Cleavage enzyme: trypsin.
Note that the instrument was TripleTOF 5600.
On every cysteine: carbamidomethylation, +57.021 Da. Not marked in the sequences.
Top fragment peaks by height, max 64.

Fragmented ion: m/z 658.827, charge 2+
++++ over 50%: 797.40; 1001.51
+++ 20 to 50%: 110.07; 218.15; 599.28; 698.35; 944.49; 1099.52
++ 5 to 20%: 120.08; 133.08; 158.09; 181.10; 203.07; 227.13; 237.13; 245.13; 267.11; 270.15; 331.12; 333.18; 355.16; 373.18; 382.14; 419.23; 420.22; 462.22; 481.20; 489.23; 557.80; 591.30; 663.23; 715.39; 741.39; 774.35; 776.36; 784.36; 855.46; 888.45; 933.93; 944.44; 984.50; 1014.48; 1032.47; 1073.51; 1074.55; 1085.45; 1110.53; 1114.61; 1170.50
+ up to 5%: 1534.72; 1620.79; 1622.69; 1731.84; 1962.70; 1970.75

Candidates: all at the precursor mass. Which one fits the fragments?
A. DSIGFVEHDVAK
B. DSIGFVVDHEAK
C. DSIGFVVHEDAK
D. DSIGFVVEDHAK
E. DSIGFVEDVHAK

C = DSIGFVVHEDAK. The number of matched b and y ions is 9 for A, 10 for B, 13 for C, 10 for D and 9 for E.

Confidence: near certain, 99%
Marked peaks: 110.07 is imm(H), 120.08 is imm(F), 203.07 is b2, 218.15 is y2, 237.13 is VH internal, 267.11 is HE internal, 333.18 is y3, 355.16 is b4-18, 382.14 is HED internal, 462.22 is y4, 557.80 is y10(2+), 599.28 is y5, 698.35 is y6, 797.40 is y7, 944.49 is y8, 984.50 is b9, 1001.51 is y9, 1099.52 is b10, 1114.61 is y10